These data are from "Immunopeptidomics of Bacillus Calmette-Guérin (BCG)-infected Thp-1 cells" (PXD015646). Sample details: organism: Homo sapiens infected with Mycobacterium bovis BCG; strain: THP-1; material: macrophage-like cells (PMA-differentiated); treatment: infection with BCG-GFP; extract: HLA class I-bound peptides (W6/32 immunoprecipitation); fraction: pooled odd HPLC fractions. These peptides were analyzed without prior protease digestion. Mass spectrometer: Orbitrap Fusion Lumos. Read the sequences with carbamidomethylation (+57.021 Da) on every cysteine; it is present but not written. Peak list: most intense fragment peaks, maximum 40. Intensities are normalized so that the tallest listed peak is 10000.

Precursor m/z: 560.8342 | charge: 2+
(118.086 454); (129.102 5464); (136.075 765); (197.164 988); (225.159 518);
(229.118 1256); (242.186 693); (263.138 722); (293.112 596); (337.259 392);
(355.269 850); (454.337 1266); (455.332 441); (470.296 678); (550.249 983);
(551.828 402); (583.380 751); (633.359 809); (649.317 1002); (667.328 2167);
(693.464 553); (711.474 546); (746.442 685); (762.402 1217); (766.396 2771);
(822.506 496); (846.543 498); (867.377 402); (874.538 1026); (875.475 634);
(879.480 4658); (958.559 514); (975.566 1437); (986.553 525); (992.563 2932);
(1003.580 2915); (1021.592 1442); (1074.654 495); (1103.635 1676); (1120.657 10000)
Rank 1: KLIVKEYEV (99%)
Modifications: none | Matched intensity: 68% | Bond coverage: 7 of 8 | Source protein: Testis-specific Y-encoded-like protein 1 (TSPYL1, Q9H0U9) | Location: 334-342
Peak annotations: {"118.086": "y1", "136.075": "imm Y", "225.159": "b2-NH3", "229.118": "y2-H2O", "242.186": "b2", "293.112": "int EY", "337.259": "b3-H2O", "355.269": "b3", "454.337": "b4", "470.296": "int IVKE", "550.249": "int KEYE", "551.828": "precursor-H2O++", "649.317": "y5-H2O", "667.328": "y5", "693.464": "b6-H2O", "711.474": "b6", "766.396": "y6", "846.543": "a7", "874.538": "b7", "879.480": "y7", "986.553": "b8-NH3", "992.563": "y8", "1003.580": "b8", "1120.657": "precursor"}